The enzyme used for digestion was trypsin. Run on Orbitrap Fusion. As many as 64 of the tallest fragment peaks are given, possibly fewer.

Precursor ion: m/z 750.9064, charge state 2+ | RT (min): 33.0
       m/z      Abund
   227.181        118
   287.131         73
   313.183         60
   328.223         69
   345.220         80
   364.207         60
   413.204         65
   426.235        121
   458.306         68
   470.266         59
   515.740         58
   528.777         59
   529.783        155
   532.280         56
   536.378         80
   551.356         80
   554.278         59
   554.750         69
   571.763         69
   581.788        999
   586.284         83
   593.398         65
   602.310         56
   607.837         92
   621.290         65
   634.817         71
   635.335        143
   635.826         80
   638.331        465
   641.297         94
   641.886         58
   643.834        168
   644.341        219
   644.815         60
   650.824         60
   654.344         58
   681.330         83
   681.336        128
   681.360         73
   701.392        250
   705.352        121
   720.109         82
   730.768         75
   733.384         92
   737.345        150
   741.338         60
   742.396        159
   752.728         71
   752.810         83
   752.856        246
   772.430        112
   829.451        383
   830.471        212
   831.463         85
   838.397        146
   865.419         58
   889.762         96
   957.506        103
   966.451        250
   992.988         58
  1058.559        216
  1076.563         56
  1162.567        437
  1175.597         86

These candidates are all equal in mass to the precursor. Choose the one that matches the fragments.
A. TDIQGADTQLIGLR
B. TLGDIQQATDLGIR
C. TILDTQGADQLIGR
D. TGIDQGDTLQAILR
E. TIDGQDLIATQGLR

It is C, TILDTQGADQLIGR.

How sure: probable
Ions assigned: 328.223 b3; 345.220 y3; 458.306 y4; 529.783 y10++; 643.834 y12++; 644.341 y12++ iso1; 654.344 b6-H2O; 701.392 y6; 742.396 precursor-NH3++; 772.430 y7; 829.451 y8; 957.506 y9; 1058.559 y10
Probably mixed in: IILPVGATPTDYNK, 2+, precursor 751.41. Ions: 536.378 b5; 593.398 b6; 737.345 y6; 838.397 y7; 966.451 y9; 1162.567 y11